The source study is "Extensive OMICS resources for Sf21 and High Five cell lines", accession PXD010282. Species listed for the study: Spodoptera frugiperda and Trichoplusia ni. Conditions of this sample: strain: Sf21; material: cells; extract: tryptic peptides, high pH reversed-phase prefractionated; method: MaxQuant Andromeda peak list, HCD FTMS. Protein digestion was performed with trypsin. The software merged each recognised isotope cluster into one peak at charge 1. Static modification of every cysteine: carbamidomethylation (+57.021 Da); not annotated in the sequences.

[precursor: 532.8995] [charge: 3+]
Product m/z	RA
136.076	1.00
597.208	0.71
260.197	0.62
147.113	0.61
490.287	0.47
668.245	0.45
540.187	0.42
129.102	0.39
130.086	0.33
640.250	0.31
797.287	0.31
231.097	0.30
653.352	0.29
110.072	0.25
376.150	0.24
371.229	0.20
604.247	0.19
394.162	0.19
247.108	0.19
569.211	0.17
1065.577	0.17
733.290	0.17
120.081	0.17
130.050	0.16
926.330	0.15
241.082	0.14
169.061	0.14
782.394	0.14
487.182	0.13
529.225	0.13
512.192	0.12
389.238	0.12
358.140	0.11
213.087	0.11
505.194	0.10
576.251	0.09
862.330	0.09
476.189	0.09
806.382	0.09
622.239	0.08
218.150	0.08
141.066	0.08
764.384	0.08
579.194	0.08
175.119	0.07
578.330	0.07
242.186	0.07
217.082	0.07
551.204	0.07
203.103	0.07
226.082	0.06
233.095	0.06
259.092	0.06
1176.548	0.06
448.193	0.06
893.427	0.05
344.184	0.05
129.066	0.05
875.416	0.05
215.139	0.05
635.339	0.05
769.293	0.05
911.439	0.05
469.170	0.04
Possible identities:
  EGSM[Oxidation]HGAEEYTEIK (prob. 99%)
Modifications: oxidation on M4
Monoisotopic mass: 1595.6774 Da
Precursor error: -0.4 ppm
Intensity explained: 70%
Bonds covered: 8 of 13
Residues the ladder does not order: E1-M4, H5-A7
Assigned peaks:
imm(H) 110.072
int GA 129.066
y1-H2O 129.102
y1-NH3 130.086
imm(Y) 136.076
y1 147.113
b2-H2O 169.061
int TE-CO 203.103
int TE-H2O 213.087
int TE 231.097
int EE-H2O 241.082
y2-H2O 242.186
int EE 259.092
y2 260.197
int TEI 344.184
y3-H2O 371.229
int EYT-H2O 376.150
y3 389.238
int EYT 394.162
y4 490.287
b5-H2O 540.187
b6-H2O 597.208
y5-H2O 635.339
y5 653.352
b7-H2O 668.245
y6-H2O 764.384
y6 782.394
b8-H2O 797.287
y7-H2O 893.427
y7 911.439
b9-H2O 926.330
y10 1176.548